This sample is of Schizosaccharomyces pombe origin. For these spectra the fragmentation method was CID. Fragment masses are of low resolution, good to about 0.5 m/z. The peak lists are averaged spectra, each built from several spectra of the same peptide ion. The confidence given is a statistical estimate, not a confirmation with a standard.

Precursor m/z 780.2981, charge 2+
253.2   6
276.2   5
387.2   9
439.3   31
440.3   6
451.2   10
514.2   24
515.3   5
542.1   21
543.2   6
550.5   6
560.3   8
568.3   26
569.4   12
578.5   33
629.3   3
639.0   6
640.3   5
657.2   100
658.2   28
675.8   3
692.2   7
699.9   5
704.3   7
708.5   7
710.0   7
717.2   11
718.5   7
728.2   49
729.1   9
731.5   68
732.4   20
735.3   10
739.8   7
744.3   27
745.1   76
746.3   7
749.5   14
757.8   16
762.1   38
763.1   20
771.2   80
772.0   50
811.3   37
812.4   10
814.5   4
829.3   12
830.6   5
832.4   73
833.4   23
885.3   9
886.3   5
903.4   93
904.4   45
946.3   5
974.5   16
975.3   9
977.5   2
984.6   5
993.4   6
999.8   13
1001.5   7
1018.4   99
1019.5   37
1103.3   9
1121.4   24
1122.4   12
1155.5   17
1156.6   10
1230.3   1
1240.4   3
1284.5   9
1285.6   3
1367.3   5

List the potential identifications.
C[Pyro-carbamidomethyl]TC[Carbamidomethyl]HDATYEYTR
Confidence: 99%

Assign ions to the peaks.
mz,ion
276.2,y2
387.2,b3-H2O
439.3,y3
440.3,y3 iso1
514.2,a4
542.1,b4
543.2,b4 iso1
568.3,y4
569.4,y4 iso1
578.5,y9²⁺
629.3,a5
657.2,b5
658.2,b5 iso1
699.9,y11-H2O²⁺
728.2,b6
729.1,b6 iso1
731.5,y5
732.4,y5 iso1
771.2,precursor-H2O²⁺
811.3,b7-H2O
812.4,b7-H2O iso1
814.5,y6-H2O
829.3,b7
832.4,y6
833.4,y6 iso1
903.4,y7
904.4,y7 iso1
1001.5,y8-NH3
1018.4,y8
1019.5,y8 iso1
1103.3,b9-H2O
1121.4,b9
1122.4,b9 iso1
1155.5,y9
1156.6,y9 iso1
1284.5,b10
1285.6,b10 iso1

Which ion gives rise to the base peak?
m/z 657.2 is b5: the first 5 residues (CTCHD), charge 1+.

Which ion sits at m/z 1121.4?
The identity of the m/z 1121.4 peak is b9: the first 9 residues (CTCHDATYE), charge 1+.

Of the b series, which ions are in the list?
b4, b5, b6, b7, b9 and b10.